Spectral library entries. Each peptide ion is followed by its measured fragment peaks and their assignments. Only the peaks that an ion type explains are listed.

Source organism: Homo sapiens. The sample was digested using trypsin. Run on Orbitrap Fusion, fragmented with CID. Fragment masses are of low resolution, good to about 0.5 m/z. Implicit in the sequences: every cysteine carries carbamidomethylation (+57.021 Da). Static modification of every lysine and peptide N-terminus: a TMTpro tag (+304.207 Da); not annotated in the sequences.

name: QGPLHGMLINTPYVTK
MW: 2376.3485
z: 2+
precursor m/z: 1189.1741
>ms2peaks
Masse 911.55, Int. 100 "y5"
Masse 1540.88, Int. 62 "y11"
Masse 1126.69, Int. 50 "y7"
Masse 1251.77, Int. 47 "b9"
Masse 1466.85, Int. 45 "b11"
Masse 837.53, Int. 43 "b5"
Masse 1826.01, Int. 40 "b14"
Masse 1448.90, Int. 38 "b11-18"
Masse 1180.39, Int. 36 "prec-18^2"
Masse 1012.62, Int. 35 "y6"
Masse 1138.65, Int. 34 "b8"
Masse 1365.78, Int. 34 "b10"
Masse 552.38, Int. 32 "y2"
Masse 1025.62, Int. 31 "b7"
Masse 1678.00, Int. 29 "y12"
Masse 700.46, Int. 23 "b4"
Masse 1541.83, Int. 21 "y11 iso1"
Masse 1352.83, Int. 21 "y9"
Masse 1239.73, Int. 21 "y8"
Masse 912.57, Int. 20 "y5 iso1"
Masse 1945.10, Int. 19 "y15"
Masse 1726.94, Int. 18 "b13"
Masse 433.34, Int. 17 "b1 or y1-18"
Masse 651.51, Int. 17 "y3"
Masse 1927.01, Int. 17 "b15"
Masse 1252.70, Int. 16 "b9 iso1"
Masse 451.31, Int. 15 "y1"
Masse 809.49, Int. 15 "a5"
Masse 972.97, Int. 14 "y15^2"
Masse 1827.01, Int. 14 "b14 iso1"
Masse 1127.72, Int. 13 "y7 iso1"
Masse 1139.67, Int. 12 "b8 iso1"
Masse 894.52, Int. 11 "b6"
Probability correct: 99%